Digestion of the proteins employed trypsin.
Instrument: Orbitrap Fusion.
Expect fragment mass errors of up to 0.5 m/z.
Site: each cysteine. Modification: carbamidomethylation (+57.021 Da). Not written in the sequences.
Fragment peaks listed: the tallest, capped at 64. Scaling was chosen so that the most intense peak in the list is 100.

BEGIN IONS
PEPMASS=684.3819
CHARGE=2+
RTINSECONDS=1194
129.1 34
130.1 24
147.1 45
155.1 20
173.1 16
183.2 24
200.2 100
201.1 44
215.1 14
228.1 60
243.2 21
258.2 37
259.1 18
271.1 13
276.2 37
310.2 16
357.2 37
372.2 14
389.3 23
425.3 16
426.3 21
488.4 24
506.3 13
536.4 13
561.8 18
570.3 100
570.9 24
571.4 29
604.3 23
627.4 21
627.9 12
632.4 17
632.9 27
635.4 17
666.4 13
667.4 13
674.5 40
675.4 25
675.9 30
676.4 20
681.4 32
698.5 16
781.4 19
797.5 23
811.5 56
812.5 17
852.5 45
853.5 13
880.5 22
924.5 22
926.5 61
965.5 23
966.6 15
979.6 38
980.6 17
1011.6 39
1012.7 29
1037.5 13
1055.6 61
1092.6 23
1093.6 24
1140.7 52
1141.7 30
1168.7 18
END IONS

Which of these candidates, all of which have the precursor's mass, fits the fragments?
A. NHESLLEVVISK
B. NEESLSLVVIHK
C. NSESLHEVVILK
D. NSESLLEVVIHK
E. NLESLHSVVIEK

Answer: E
Matched b and y ions: 3 for A, 2 for B, 5 for C, 3 for D and 18 for E.

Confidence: 0.99
Matched peaks:
147.1 → y1
276.2 → y2
389.3 → y3
488.4 → y4
674.5 → y6
811.5 → y7
924.5 → y8
1011.6 → y9
506.3 → y9++
1140.7 → y10
570.9 → y10++
627.4 → y11++
228.1 → b2
357.2 → b3
781.4 → b7
880.5 → b8
979.6 → b9
1092.6 → b10
129.1 → y1-H2O
258.2 → y2-H2O
372.2 → y3-NH3
426.3 → b4-H2O
200.2 → a2
812.5 → y7 M+1
980.6 → b9 M+1
1012.7 → y9 M+1
1141.7 → y10 M+1